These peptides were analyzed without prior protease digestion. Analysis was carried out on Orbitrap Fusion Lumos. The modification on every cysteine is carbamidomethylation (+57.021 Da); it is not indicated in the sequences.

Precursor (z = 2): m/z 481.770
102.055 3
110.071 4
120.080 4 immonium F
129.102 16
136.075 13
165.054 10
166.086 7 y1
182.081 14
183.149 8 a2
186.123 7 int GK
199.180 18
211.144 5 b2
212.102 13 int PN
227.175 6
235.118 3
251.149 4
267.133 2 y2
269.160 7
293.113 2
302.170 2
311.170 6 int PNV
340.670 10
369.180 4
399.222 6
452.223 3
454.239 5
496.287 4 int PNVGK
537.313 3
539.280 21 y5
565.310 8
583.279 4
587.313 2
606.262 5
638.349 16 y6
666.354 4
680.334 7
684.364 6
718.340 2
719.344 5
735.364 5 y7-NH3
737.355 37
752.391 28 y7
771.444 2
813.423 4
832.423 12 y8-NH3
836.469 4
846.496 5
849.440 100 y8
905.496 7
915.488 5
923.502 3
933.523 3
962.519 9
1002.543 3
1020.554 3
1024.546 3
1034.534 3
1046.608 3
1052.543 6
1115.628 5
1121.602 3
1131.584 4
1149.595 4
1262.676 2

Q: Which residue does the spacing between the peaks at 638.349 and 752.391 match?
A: The separation is 114.042, consistent with asparagine (N) at residue mass 114.043.

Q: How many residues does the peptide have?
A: Number of residues: 9.

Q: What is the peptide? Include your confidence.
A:
* LPNVGKSTF, high

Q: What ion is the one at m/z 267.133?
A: m/z 267.133 represents y2, namely the last 2 residues (TF), charge 1+.

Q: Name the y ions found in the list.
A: y1, y2, y5, y6, y7 and y8.

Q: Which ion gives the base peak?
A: The ion y8 accounts for m/z 849.440: the last 8 residues (PNVGKSTF), charge 1+.